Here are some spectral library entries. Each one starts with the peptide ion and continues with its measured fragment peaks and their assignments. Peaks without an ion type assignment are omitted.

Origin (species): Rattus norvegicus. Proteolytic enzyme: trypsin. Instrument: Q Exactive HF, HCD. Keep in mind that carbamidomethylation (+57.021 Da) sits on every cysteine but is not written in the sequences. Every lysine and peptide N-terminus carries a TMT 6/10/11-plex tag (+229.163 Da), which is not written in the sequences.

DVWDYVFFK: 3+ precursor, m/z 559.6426
- 120.0812 <0.751> imm F
- 136.0760 <0.666> imm Y
- 159.0922 <0.027> imm W
- 230.1710 <0.181> cleaved tag
- 345.1983 <0.056> b1
- 376.2758 <0.595> y1
- 416.2736 <0.034> a2
- 444.2663 <0.098> b2
- 523.3451 <0.613> y2
- 630.3481 <0.055> b3
- 670.4149 <0.605> y3
- 745.3730 <1.000> b4
- 769.4795 <0.050> y4
- 908.4355 <0.407> b5
- 1007.5047 <0.137> b6
Estimated probability: 99%

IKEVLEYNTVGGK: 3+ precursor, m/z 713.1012
- 230.1704 <0.454> cleaved tag
- 376.2758 <1.000> y1
- 415.2817 <0.083> b3++
- 464.8160 <0.117> b4++
- 490.3163 <0.306> y3
- 521.3588 <0.098> b5++
- 585.8809 <0.291> b6++
- 589.3888 <0.181> y4
- 667.4125 <0.132> b7++
- 690.4343 <0.081> y5
- 707.4187 <0.303> prec-NH3+++
- 724.4329 <0.200> b8++
- 765.9523 <0.112> b9-H2O++
- 774.9567 <0.118> b9++
- 804.4811 <0.094> y6
Estimated probability: 99%

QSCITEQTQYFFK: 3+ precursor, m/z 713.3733
- 101.0715 <0.181> imm Q
- 102.0556 <0.119> imm E
- 120.0811 <0.207> imm F
- 136.0762 <0.246> imm Y
- 212.1031 <0.184> internal QT-H2O
- 213.0867 <0.106> internal TE-H2O
- 230.1140 <0.241> internal QT
- 230.1708 <0.362> cleaved tag
- 231.0977 <0.115> internal TE
- 240.0983 <0.091> internal EQ-H2O
- 258.1098 <0.063> internal EQ
- 341.1450 <0.089> internal TEQ-H2O
- 358.2302 <0.067> b1
- 359.1562 <0.100> internal TEQ
- 376.2761 <0.671> y1
- 445.2623 <0.057> b2
- 523.3453 <1.000> y2
- 605.2925 <0.379> b3
- 670.4144 <0.927> y3
- 690.3833 <0.111> a4
- 718.3771 <0.533> b4
- 801.4100 <0.113> b5-H2O
- 819.4254 <0.476> b5
- 833.4783 <0.680> y4
- 920.4692 <0.067> a6
- 944.5093 <0.107> y5-NH3
- 948.4680 <0.425> b6
- 961.5335 <0.160> y5
- 1062.5895 <0.109> y6
- 1076.5276 <0.236> b7
- 1177.5732 <0.094> b8
- 1305.6451 <0.054> b9
Estimated probability: 99%

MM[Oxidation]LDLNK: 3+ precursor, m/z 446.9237
- 230.1707 <0.633> cleaved tag
- 361.2111 <0.209> b1
- 376.2761 <1.000> y1
- 444.2505 <0.085> b2-CH4SO
- 473.2943 <0.126> y2-NH3
- 490.3194 <0.639> y2
- 508.2473 <0.629> b2
- 603.4036 <0.223> y3
- 621.3300 <0.123> b3
- 672.3612 <0.287> b4-CH4SO
- 718.4361 <0.101> y4
- 736.3542 <0.392> b4
Estimated probability: 99%

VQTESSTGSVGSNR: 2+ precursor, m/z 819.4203
- 112.0872 <0.076> imm R-NH3
- 158.0925 <0.070> y1-NH3
- 175.1192 <0.501> y1
- 230.1707 <0.743> cleaved tag
- 272.1356 <0.151> y2-NH3
- 289.1613 <0.055> y2
- 301.2440 <0.487> a1
- 329.2389 <1.000> b1
- 359.1680 <0.069> y3-NH3
- 416.1898 <0.175> y4-NH3
- 429.3035 <0.061> a2
- 433.2173 <0.137> y4
- 457.2977 <0.417> b2
- 532.2810 <0.082> y5
- 558.3492 <0.143> b3
- 619.3203 <0.051> y6
- 676.3363 <0.103> y7
- 687.3910 <0.334> b4
- 774.4182 <0.126> b5
- 777.3834 <0.095> y8
- 810.4157 <0.526> prec-H2O++
- 810.9113 <0.830> prec-NH3++
- 861.4500 <0.105> b6
- 864.4203 <0.089> y9
- 944.4873 <0.053> b7-H2O
- 951.4503 <0.364> y10
- 962.5043 <0.106> b7
- 1019.5209 <0.075> b8
- 1080.4954 <0.173> y11
- 1088.5398 <0.080> b9-H2O
- 1106.5516 <0.202> b9
- 1181.5464 <0.267> y12
- 1187.6158 <0.073> b10-H2O
- 1205.6293 <0.154> b10
- 1262.6346 <0.071> b11
- 1291.5969 <0.078> y13-H2O
- 1292.5774 <0.139> y13-NH3
- 1309.5979 <0.501> y13
- 1463.7024 <0.136> b13
Estimated probability: 99%